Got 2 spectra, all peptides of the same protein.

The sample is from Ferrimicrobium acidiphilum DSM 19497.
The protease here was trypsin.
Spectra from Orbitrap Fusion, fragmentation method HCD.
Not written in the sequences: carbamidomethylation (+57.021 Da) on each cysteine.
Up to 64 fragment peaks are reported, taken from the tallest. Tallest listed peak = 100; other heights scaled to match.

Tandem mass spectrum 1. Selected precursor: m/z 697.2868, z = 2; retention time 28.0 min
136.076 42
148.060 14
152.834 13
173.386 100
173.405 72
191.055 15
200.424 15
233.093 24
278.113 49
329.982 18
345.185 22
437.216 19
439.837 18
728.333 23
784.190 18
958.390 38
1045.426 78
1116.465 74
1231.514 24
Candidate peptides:
1) YNASDDQYFRD (very strong, 99%)
Fragment assignments:
  136.076 imm. Y
  278.113 b2
  437.216 y3
  728.333 y5
  958.390 y7
  1045.426 y8
  1116.465 y9

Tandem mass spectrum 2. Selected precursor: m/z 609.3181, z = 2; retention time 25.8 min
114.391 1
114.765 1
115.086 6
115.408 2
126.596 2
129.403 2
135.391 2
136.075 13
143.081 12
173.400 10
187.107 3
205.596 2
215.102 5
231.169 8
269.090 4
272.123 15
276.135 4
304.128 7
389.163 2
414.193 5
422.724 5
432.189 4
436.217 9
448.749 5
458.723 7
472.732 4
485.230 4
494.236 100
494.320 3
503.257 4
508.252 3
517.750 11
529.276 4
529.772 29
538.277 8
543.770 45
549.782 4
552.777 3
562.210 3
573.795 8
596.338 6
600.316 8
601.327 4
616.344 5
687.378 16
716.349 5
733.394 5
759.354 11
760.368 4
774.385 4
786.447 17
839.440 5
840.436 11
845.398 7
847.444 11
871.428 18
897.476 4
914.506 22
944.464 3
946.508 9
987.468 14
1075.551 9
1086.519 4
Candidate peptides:
1) AAEVNHHLDVL (very strong, 99%)
Fragment assignments:
  115.086 a2
  143.081 b2
  187.107 DV-CO internal
  215.102 DV internal
  231.169 y2
  272.123 b3
  485.230 b5
  494.236 b9²⁺
  529.276 y9-H2O²⁺
  529.772 y9-NH3²⁺
  538.277 y9²⁺
  543.770 b10²⁺
  573.795 y10²⁺
  596.338 y5
  600.316 precursor-H2O²⁺
  733.394 y6
  759.354 b7
  847.444 y7
  946.508 y8
  987.468 b9
  1075.551 y9
  1086.519 b10

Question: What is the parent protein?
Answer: Superoxide dismutase [Ni] (sodN, A0A0D8FWJ3).

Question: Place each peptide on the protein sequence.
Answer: YNASDDQYFRD (115-125), AAEVNHHLDVL (135-145).

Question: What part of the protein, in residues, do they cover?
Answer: Coverage: 22 of 203 residues, 11%.